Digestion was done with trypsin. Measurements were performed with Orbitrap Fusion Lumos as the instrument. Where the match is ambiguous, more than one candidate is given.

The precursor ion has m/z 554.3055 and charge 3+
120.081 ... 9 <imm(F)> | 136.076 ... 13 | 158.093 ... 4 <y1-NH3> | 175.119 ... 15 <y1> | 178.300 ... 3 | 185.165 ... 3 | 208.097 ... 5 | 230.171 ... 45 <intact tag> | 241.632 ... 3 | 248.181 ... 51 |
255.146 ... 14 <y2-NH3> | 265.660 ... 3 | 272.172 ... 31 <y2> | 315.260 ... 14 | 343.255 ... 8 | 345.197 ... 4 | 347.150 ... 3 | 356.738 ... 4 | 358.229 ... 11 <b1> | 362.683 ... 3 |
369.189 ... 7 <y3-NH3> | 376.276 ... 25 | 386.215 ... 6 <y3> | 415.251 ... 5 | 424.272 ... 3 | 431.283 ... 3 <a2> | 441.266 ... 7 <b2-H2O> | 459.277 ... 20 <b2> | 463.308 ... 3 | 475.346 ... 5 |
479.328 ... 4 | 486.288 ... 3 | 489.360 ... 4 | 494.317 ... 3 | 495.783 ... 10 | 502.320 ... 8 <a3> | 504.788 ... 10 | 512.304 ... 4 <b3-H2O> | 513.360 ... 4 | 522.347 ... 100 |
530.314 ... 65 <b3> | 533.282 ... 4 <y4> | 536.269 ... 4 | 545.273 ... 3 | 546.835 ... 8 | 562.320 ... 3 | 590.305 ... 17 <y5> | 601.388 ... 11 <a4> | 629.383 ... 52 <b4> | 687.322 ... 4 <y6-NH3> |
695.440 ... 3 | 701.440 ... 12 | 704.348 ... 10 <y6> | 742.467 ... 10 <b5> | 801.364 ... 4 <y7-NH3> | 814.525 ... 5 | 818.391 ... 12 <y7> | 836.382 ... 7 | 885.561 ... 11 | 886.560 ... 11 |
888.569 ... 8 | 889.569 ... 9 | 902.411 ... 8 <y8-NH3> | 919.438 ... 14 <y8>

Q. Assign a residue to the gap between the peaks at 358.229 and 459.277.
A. Observed 101.048, residue mass 101.048, matched to threonine (T).

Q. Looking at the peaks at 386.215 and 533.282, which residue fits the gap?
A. That is a gap of 147.067, so it matches phenylalanine (F) (residue mass 147.068).

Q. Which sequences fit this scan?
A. {"(tmt)-QTAVITNNGFNPR": "99%"}

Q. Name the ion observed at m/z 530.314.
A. mz=530.314; ion=b3; description=the first 3 residues (QTA), charge 1+

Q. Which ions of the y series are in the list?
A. y1, y2, y3, y4, y5, y6, y7 and y8.

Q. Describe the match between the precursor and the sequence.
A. Theory gives m/z 554.3038; the error is then +3.1 ppm.

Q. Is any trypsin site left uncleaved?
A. There are none.